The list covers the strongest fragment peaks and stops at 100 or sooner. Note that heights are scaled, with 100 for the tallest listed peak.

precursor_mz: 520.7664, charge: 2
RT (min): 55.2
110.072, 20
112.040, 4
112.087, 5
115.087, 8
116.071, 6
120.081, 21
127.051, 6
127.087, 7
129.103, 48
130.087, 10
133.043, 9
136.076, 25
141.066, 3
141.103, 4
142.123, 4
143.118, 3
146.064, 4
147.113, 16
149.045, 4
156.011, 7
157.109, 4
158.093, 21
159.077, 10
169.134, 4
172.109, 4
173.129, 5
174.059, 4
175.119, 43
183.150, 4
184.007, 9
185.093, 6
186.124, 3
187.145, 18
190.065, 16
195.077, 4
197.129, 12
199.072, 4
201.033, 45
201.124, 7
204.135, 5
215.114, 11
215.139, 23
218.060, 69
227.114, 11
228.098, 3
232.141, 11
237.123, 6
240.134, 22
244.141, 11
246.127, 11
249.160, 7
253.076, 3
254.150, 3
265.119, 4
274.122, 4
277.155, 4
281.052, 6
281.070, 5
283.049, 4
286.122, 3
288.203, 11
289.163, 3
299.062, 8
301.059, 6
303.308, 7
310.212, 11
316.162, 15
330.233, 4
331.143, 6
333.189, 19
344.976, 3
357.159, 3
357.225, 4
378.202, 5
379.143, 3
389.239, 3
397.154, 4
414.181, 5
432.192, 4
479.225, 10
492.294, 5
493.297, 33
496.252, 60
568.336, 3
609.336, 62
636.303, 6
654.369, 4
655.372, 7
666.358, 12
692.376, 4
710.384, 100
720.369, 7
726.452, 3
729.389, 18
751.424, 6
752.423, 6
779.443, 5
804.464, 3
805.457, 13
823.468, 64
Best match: GC[Carbamidomethyl]LTLYTGR
Probability correct: 99%
Calculated mass: 1039.5121 Da; Precursor mass error: +5.9 ppm; Matched intensity: 56%; Cleavages seen: 7 of 8; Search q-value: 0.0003; Neutral mass: 1039.518 Da
Marked peaks: y1+ (175.12), y2+ (232.14), y3+ (333.19), y4+ (496.25), y5+ (609.34), y6+ (710.38), y7+ (823.47), b2+ (218.06), b3+ (331.14), b4+ (432.19), y1-H2O+ (157.11), y1-NH3+ (158.09), y2-NH3+ (215.11), y3-NH3+ (316.16), y4-NH3+ (479.23), y6-H2O+ (692.38), y7-H2O+ (805.46), b4-H2O+ (414.18), a2+ (190.07), TG-H2O internal (141.07), TG internal (159.08), LT-CO internal (187.15), LT-H2O internal (197.13), LT internal (215.14), YT-CO internal (237.12), C[Carbamidomethyl]L-CO internal (246.13), LY-CO internal (249.16), YT internal (265.12), C[Carbamidomethyl]L internal (274.12), LY internal (277.16), TLY internal (378.20), immonium R-NH3 (112.09), immonium C(cam) (133.04), immonium Y (136.08)

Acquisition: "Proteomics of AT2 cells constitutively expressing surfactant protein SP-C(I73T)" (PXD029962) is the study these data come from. The sample analysed here came from Mus musculus. Experimental condition: strain: C57BL/6J; material: isolated lung alveolar type 2 cells; genotype: Sftpc I73T knock-in (I73T/CreERT). Proteolysis: trypsin. Data were collected with HCD fragmentation on Q Exactive HF.